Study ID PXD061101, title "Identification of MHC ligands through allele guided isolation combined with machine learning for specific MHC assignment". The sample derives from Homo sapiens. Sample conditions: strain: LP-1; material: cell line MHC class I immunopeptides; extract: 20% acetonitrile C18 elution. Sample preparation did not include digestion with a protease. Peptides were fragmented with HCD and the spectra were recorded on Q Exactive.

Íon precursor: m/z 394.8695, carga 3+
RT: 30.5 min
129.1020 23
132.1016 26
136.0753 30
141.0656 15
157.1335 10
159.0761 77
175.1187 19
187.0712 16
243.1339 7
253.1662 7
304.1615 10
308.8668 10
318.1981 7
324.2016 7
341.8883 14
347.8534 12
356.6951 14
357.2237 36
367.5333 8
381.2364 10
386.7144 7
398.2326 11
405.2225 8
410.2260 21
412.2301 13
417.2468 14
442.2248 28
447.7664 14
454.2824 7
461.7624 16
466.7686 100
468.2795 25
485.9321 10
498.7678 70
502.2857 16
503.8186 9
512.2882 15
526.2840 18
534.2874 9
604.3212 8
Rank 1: DALRYM[+15.9949]IER (very high, 99%)
Chemical formula: C50H83N15O16S | Error: +0.3 ppm | Matched intensity: 53% | Bonds covered: 6 of 8 | Protein: Lysine-specific demethylase 5B (KDM5B, Q9UGL1) | Species: Homo sapiens | Neutral mass: 1181.587 Da | Stretches of unproven order: R4-M6
Ion assignments: y1 = 175.1187 | y2 = 304.1615 | y3 = 417.2468 | y6^2+ = 442.2248 | y7^2+ = 498.7678 | y8^2+ = 534.2874 | b2 = 187.0712 | y6-64^2+ = 410.2260 | y7-64^2+ = 466.7686 | y8-64^2+ = 502.2857 | a2 = 159.0761 | imm(Y) = 136.0753